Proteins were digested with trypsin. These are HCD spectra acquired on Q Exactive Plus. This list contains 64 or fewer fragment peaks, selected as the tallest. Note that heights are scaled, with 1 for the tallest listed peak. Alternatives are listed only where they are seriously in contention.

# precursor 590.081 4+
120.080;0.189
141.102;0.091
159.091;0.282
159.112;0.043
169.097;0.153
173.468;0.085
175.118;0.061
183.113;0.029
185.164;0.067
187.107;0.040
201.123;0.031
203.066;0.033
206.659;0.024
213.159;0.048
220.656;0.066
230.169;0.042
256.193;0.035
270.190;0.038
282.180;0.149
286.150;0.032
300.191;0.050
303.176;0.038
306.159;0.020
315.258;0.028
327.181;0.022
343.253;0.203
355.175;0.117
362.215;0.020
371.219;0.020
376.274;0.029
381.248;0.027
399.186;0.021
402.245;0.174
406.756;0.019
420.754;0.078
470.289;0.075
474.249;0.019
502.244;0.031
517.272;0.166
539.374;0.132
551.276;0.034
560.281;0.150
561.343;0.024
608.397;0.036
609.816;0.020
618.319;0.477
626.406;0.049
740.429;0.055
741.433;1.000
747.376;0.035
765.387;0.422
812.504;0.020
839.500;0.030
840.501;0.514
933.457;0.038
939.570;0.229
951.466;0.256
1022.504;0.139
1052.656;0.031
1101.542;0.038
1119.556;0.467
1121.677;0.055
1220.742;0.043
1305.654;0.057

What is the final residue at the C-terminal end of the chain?
Residue: arginine (R).

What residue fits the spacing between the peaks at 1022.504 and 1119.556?
Observed difference: 97.052. Matching residue: proline (P). Residue mass: 97.053.

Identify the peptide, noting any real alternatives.
(tmt)-LPVSDVVISVPAWFTDVQR (prob. 99%)

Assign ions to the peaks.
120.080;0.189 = immonium F
141.102;0.091 = PA-CO internal
159.091;0.282 = immonium W
159.112;0.043 = VS-CO internal
169.097;0.153 = PA internal
173.468;0.085 = ?
175.118;0.061 = y1+
183.113;0.029 = IS-H2O internal
185.164;0.067 = VI-CO internal
187.107;0.040 = VS internal
201.123;0.031 = IS internal
203.066;0.033 = SD internal
206.659;0.024 = ?
213.159;0.048 = VI internal
220.656;0.066 = ?
230.169;0.042 = intact tag
256.193;0.035 = ?
270.190;0.038 = ?
282.180;0.149 = VIS-H2O internal
286.150;0.032 = y2-NH3+
300.191;0.050 = VIS internal
303.176;0.038 = y2+
306.159;0.020 = ?
315.258;0.028 = a1+
327.181;0.022 = ?
343.253;0.203 = b1+
355.175;0.117 = PAW internal
362.215;0.020 = ?
371.219;0.020 = ?
376.274;0.029 = ?
381.248;0.027 = ?
399.186;0.021 = PVSD internal
402.245;0.174 = y3+
406.756;0.019 = ?
420.754;0.078 = ?
470.289;0.075 = ?
474.249;0.019 = ?
502.244;0.031 = PAWF internal
517.272;0.166 = y4+
539.374;0.132 = b3+
551.276;0.034 = y9-H2O++
560.281;0.150 = y9++
561.343;0.024 = ?
608.397;0.036 = b4-H2O+
609.816;0.020 = y10++
618.319;0.477 = y5+
626.406;0.049 = b4+
740.429;0.055 = ?
741.433;1.000 = b5+
747.376;0.035 = y6-H2O+
765.387;0.422 = y6+
812.504;0.020 = a6+
839.500;0.030 = ?
840.501;0.514 = b6+
933.457;0.038 = y7-H2O+
939.570;0.229 = b7+
951.466;0.256 = y7+
1022.504;0.139 = y8+
1052.656;0.031 = b8+
1101.542;0.038 = y9-H2O+
1119.556;0.467 = y9+
1121.677;0.055 = b9-H2O+
1220.742;0.043 = b10-H2O+
1305.654;0.057 = y11+

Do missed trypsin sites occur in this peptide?
The peptide contains none.

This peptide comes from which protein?
Uncharacterized protein (CTHT_0029880, G0S8H3, Chaetomium thermophilum), residues 134 to 152.

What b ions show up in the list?
b1, b3, b4, b5, b6, b7 and b8.

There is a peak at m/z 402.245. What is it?
The m/z 402.245 peak is y3+, meaning the last 3 residues (VQR), charge 1+.